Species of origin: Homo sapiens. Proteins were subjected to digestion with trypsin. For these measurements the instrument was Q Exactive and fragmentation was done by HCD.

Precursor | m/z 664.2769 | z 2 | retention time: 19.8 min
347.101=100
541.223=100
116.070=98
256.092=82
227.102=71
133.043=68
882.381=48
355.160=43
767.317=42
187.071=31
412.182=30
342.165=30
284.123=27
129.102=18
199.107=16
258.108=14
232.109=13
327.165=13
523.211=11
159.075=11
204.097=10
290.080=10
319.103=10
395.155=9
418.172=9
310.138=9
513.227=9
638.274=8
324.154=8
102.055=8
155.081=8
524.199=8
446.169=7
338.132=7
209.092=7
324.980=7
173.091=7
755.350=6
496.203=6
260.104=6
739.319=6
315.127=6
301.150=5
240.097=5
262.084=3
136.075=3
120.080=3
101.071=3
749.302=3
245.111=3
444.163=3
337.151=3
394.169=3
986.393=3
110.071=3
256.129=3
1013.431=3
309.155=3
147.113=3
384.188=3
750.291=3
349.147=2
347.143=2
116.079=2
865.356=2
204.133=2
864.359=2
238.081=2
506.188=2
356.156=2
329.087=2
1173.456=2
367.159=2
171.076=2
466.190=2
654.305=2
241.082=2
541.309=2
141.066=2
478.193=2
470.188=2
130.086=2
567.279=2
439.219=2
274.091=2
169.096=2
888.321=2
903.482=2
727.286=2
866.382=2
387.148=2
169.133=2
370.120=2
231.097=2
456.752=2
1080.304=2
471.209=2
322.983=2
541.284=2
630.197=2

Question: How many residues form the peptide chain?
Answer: Peptide length = 12 residues.

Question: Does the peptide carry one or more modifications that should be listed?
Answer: Yes, this peptide has carbamidomethylation on C3.

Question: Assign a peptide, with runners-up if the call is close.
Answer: GEC(cam)VPGEQEPEP (high)

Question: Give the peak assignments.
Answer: 116.070 y1; 245.111 y2; 342.165 y3; 471.209 y4; 882.381 y8; 187.071 b2; 347.101 b3; 446.169 b4; 986.393 b9; 227.102 y2-H2O; 324.154 y3-H2O; 767.317 y7-H2O; 865.356 y8-NH3; 329.087 b3-H2O; 159.075 a2; 319.103 a3; 418.172 a4; 155.081 internal PG; 232.109 internal C(cam)V-CO; 240.097 internal EQ-H2O; 258.108 internal EQ; 260.104 internal C(cam)V; 262.084 internal EC(cam)-CO; 284.123 internal PGE; 290.080 internal EC(cam); 315.127 internal GEQ; 337.151 internal QEP-H2O; 355.160 internal QEP; 387.148 internal EQE; 412.182 internal PGEQ; 541.223 internal PGEQE; 638.274 internal PGEQEP; 101.071 imm. Q; 102.055 imm. E; 133.043 imm. C(cam)